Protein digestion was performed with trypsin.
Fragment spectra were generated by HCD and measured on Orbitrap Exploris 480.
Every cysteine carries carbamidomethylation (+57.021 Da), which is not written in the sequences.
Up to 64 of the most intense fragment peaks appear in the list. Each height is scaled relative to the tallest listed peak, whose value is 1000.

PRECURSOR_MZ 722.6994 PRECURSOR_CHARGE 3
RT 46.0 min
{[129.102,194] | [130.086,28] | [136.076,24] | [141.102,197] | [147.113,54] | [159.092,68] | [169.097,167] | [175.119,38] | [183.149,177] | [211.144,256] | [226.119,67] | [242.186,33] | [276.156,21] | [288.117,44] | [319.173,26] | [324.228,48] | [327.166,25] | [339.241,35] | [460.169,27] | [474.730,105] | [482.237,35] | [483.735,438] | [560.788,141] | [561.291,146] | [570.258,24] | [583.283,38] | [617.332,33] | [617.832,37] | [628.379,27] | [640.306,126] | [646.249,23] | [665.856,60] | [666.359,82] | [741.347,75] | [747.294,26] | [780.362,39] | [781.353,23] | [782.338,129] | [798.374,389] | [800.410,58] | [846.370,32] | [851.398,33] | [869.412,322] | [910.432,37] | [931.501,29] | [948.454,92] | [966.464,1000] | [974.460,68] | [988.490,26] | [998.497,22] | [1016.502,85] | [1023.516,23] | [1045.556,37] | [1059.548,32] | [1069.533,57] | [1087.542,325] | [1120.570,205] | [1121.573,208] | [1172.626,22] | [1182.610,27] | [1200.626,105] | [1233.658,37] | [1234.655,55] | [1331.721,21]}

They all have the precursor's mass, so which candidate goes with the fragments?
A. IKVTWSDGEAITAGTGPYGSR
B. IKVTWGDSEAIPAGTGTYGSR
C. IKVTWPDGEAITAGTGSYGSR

Candidate B: IKVTWGDSEAIPAGTGTYGSR.

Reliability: 99%
Ions assigned:
966.46,y10
483.74,y10^2
798.37,y8
1087.54,b10
869.41,y9
141.10,int PA-CO
169.10,int PA
640.31,y6
474.73,y10-H2O^2
1200.63,b11
948.45,y10-H2O
1016.50,b9
741.35,y7
159.09,imm(W)
226.12,int PAG
1069.53,b10-H2O
324.23,b3-NH3
288.12,int SEA
780.36,y8-H2O
583.28,y5
175.12,y1
482.24,y4
851.40,y9-H2O
242.19,b2
1059.55,a10
1182.61,b11-H2O
628.38,b5
319.17,y3
327.17,int PAGT
136.08,imm(Y)
781.35,y8-NH3
1172.63,a11
998.50,b9-H2O
Likely interfering peptide: IPLPLKPDMYEK [z=2] - y1 147.11, b2 211.14, y2 276.16, y4 570.26, y6 782.34, y7 910.43, y8 1023.52, y9 1120.57, y10 1233.66